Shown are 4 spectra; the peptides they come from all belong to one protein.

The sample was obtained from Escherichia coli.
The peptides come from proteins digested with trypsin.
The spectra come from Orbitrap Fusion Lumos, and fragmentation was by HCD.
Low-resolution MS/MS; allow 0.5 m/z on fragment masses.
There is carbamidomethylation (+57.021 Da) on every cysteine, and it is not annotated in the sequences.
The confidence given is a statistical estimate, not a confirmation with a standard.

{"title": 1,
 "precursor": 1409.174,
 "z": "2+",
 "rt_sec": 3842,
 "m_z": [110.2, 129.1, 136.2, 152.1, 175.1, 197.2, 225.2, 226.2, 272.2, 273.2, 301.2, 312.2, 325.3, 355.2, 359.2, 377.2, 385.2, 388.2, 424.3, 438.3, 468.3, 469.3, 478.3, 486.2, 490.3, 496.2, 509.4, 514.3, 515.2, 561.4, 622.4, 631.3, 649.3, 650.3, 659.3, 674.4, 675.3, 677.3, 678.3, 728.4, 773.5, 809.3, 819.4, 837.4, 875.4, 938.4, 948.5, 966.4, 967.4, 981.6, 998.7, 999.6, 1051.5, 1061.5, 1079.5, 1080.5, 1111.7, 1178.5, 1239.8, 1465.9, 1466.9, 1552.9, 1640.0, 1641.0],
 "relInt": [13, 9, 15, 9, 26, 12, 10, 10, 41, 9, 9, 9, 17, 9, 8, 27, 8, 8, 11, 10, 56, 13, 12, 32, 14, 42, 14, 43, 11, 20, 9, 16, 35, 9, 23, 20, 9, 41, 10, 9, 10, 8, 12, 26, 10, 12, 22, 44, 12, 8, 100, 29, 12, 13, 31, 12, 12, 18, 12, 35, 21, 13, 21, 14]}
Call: ECSHYCELVSSPEQIPQVLAIAMR [99%]
Fragment ions: 175.1 -> y1, 490.3 -> y4, 561.4 -> y5, 674.4 -> y6, 773.5 -> y7, 998.7 -> y9, 1111.7 -> y10, 1239.8 -> y11, 1465.9 -> y13, 1552.9 -> y14, 1640.0 -> y15, 514.3 -> b4, 677.3 -> b5, 837.4 -> b6, 966.4 -> b7, 1079.5 -> b8, 1178.5 -> b9, 981.6 -> y9-NH3, 272.2 -> b2-H2O, 496.2 -> b4-H2O, 659.3 -> b5-H2O, 819.4 -> b6-H2O, 948.5 -> b7-H2O, 1061.5 -> b8-H2O, 486.2 -> a4, 649.3 -> a5, 809.3 -> a6, 938.4 -> a7, 1051.5 -> a8, 359.2 -> y3-H2O or b3-H2O, 377.2 -> y3 or b3, 110.2 -> immonium H, 136.2 -> immonium Y, 515.2 -> b4 M+1, 675.3 -> y6 M+1, 678.3 -> b5 M+1, 967.4 -> b7 M+1, 999.6 -> y9 M+1, 1080.5 -> b8 M+1, 1466.9 -> y13 M+1, 1641.0 -> y15 M+1

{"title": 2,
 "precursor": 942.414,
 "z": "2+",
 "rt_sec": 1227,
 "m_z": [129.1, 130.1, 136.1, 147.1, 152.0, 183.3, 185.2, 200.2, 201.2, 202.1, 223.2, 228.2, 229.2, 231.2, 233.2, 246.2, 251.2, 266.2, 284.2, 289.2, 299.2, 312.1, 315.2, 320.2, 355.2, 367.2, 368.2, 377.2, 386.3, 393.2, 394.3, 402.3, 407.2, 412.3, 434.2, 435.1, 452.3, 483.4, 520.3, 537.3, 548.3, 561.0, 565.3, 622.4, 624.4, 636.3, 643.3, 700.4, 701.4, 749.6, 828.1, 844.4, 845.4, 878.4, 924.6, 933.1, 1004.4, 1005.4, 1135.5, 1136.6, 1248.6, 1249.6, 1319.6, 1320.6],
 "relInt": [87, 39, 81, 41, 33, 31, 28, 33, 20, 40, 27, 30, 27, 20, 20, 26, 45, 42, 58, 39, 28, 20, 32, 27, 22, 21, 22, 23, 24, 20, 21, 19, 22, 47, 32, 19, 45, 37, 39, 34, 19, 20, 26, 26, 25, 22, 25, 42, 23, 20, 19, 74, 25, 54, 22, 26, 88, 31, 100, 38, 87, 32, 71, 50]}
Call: YSSNIALMCGSGCAGAHK [99%]
Fragment ions: 147.1 -> y1, 284.2 -> y2, 355.2 -> y3, 412.3 -> y4, 483.4 -> y5, 643.3 -> y6, 700.4 -> y7, 844.4 -> y9, 1004.4 -> y10, 1135.5 -> y11, 1248.6 -> y12, 1319.6 -> y13, 251.2 -> b2, 452.3 -> b4, 565.3 -> b5, 636.3 -> b6, 749.6 -> b7, 129.1 -> y1-H2O, 266.2 -> y2-H2O, 394.3 -> y4-H2O, 233.2 -> b2-H2O, 320.2 -> b3-H2O, 434.2 -> b4-H2O, 548.3 -> b5-NH3, 223.2 -> a2, 537.3 -> a5, 701.4 -> y7 M+1, 845.4 -> y9 M+1, 1005.4 -> y10 M+1, 1136.6 -> y11 M+1, 1249.6 -> y12 M+1, 1320.6 -> y13 M+1

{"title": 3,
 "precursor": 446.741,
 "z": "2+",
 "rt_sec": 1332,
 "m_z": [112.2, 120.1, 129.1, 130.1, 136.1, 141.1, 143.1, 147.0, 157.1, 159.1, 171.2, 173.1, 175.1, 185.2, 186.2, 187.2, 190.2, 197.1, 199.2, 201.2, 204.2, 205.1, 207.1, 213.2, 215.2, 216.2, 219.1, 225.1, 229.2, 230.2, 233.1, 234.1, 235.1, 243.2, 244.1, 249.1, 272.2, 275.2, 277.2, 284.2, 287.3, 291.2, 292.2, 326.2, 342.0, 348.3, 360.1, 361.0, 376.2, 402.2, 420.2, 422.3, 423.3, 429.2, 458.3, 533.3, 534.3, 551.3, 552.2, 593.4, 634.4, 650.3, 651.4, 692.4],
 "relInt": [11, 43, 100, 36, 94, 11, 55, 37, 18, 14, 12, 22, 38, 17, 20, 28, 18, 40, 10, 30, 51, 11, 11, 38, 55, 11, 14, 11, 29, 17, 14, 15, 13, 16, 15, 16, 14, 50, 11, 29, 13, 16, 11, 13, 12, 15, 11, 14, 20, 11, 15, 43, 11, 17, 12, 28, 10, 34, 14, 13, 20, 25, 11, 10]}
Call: ELVEFAGK [99%]
Fragment ions: 147.0 -> y1, 204.2 -> y2, 275.2 -> y3, 422.3 -> y4, 551.3 -> y5, 650.3 -> y6, 243.2 -> b2, 129.1 -> y1-H2O, 533.3 -> y5-H2O, 225.1 -> b2-H2O, 215.2 -> a2, 120.1 -> immonium F, 423.3 -> y4 M+1, 534.3 -> y5-H2O M+1, 552.2 -> y5 M+1, 651.4 -> y6 M+1

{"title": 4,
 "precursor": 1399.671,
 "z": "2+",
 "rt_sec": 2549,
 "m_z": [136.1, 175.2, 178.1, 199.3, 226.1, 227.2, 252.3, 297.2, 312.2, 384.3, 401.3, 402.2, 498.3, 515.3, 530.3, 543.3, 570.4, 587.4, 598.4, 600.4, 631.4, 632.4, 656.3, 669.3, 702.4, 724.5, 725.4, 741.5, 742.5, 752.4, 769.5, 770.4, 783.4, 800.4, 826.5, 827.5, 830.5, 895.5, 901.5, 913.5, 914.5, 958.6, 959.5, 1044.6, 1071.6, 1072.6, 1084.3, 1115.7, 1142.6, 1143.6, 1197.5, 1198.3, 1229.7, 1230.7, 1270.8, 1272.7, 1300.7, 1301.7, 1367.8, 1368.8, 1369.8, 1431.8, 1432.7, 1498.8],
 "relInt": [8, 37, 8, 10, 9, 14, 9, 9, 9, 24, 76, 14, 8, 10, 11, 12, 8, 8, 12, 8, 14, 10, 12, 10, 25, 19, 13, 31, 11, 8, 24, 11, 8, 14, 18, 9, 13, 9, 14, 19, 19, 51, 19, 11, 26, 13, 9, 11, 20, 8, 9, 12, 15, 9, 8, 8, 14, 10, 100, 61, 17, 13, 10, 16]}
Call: LLGSFNHGSMANAMPQALGAQATEPER [99%]
Fragment ions: 175.2 -> y1, 401.3 -> y3, 530.3 -> y4, 631.4 -> y5, 702.4 -> y6, 830.5 -> y7, 901.5 -> y8, 958.6 -> y9, 1071.6 -> y10, 1142.6 -> y11, 1270.8 -> y12, 1367.8 -> y13, 1498.8 -> y14, 1084.3 -> y21^2, 227.2 -> b2, 632.4 -> b6, 769.5 -> b7, 826.5 -> b8, 913.5 -> b9, 1044.6 -> b10, 1115.7 -> b11, 1229.7 -> b12, 1300.7 -> b13, 1431.8 -> b14, 384.3 -> y3-NH3, 752.4 -> b7-NH3, 895.5 -> b9-H2O, 199.3 -> a2, 741.5 -> a7, 1272.7 -> a13, 402.2 -> y3 M+1, 770.4 -> b7 M+1, 827.5 -> b8 M+1, 959.5 -> y9 M+1, 1072.6 -> y10 M+1, 1143.6 -> y11 M+1, 1230.7 -> b12 M+1, 1301.7 -> b13 M+1, 1368.8 -> y13 M+1, 1432.7 -> b14 M+1

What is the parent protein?
Pyruvate dehydrogenase [ubiquinone] (poxB, P07003).

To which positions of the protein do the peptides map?
ECSHYCELVSSPEQIPQVLAIAMR (123-146), YSSNIALMCGSGCAGAHK (200-217), ELVEFAGK (218-225), LLGSFNHGSMANAMPQALGAQATEPER (399-425).

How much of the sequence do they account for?
covered=77; length=572 residues; coverage=13%